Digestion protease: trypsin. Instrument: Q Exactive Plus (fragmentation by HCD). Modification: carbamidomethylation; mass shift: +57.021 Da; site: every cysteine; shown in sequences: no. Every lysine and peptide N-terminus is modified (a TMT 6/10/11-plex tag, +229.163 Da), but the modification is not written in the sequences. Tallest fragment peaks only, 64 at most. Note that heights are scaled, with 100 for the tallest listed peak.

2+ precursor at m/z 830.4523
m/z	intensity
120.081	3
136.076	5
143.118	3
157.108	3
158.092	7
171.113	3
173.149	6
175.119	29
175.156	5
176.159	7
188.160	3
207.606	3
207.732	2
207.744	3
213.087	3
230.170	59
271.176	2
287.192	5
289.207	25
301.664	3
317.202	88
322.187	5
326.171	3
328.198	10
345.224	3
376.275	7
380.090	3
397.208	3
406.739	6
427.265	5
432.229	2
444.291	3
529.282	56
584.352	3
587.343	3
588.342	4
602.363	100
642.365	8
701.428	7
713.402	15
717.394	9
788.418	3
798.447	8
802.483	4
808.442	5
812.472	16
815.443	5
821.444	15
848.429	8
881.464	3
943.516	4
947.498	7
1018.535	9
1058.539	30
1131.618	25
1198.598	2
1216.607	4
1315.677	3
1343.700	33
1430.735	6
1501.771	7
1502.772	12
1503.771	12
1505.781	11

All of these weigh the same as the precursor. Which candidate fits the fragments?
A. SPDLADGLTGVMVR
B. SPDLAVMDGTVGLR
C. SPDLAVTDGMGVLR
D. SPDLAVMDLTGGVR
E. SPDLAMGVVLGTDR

B.

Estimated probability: 0.99
Assigned peaks:
602.363,y6
317.202,b1
230.170,intact tag
529.282,b3
1343.700,y13
1058.539,b8
175.119,y1
289.207,a1
1131.618,y11
812.472,b6
713.402,b5
821.444,parent-H2O++
328.198,y3-NH3
1018.535,y10
717.394,y7
642.365,b4
848.429,y8
158.092,y1-NH3
947.498,y9
427.265,y4-NH3
943.516,b7
1216.607,b10
326.171,int PDL
213.087,int PD
171.113,int AV
397.208,int PDLA
345.224,y3
157.108,y1-H2O
1315.677,b11
444.291,y4
584.352,y6-H2O
143.118,int AV-CO
1198.598,b10-H2O
271.176,y2-NH3